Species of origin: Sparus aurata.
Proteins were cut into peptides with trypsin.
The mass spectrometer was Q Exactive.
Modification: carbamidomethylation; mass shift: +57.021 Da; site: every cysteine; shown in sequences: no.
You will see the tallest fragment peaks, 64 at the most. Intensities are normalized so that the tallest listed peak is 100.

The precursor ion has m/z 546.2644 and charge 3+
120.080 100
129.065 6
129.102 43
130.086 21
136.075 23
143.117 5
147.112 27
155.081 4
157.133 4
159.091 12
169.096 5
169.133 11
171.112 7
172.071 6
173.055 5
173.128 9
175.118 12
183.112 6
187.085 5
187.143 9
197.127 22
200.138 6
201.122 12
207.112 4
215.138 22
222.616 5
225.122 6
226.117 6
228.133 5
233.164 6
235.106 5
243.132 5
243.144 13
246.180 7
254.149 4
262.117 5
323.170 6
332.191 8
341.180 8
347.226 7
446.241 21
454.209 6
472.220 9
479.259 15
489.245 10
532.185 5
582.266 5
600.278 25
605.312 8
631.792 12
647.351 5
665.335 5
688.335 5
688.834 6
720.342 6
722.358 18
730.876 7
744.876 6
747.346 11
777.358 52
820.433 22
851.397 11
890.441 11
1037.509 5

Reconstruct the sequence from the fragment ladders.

The precursor ion at m/z 546.2644 carries charge 3+, so its neutral mass is 1635.771 Da.

The y-ion series, read from the C-terminus, with a start of 19.018 (water plus a proton):
y1 147.112: +128.094 = K
y2 246.180: +99.068 = V
y3 347.226: +101.046 = T
y5 605.312: +258.086 = a mass that would fit E + E
y6 720.342: +115.030 = D
y7 777.358: +57.016 = G
y8 890.441: +113.083 = L/I
y9 1037.509: +147.068 = F
Delta (MH+ - last y): 599.27 = residues not identified by this step

b ions, from the N-terminus, starting at a proton (1.007):
b2 197.127: +196.120 = a mass that would fit P + V
b3 254.149: +57.022 = G
b4 341.180: +87.031 = S
b5 472.220: +131.040 = M
b6 600.278: +128.058 = Q
b7 747.346: +147.068 = F

These singly charged ions give only part of the sequence: <gap 196.120>GSMQFLGD<gap 258.086>TVK. L = Leu or Ile.

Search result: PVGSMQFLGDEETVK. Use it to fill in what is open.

196.120 Da is PV, whose residues add up to 196.121.
258.086 Da is EE, whose residues add up to 258.085.
Calculated mass 1635.781 Da; observed 1635.771 Da.

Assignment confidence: 99%
Interpreted peaks:
| m/z | ion |
|---|---|
| 147.112 | y1+ |
| 246.180 | y2+ |
| 347.226 | y3+ |
| 605.312 | y5+ |
| 720.342 | y6+ |
| 777.358 | y7+ |
| 890.441 | y8+ |
| 1037.509 | y9+ |
| 197.127 | b2+ |
| 254.149 | b3+ |
| 341.180 | b4+ |
| 472.220 | b5+ |
| 600.278 | b6+ |
| 747.346 | b7+ |
| 129.102 | y1-H2O+ |
| 130.086 | y1-NH3+ |
| 323.170 | b4-H2O+ |
| 454.209 | b5-H2O+ |
| 582.266 | b6-H2O+ |
| 169.133 | a2+ |
| 143.117 | int(LG-CO) |
| 171.112 | int(LG) |
| 173.055 | int(GD) |
| 173.128 | int(TV-CO) |
| 183.112 | int(TV-H2O) |
| 201.122 | int(TV) |
| 446.241 | int(QFLG) |
| 120.080 | imm F |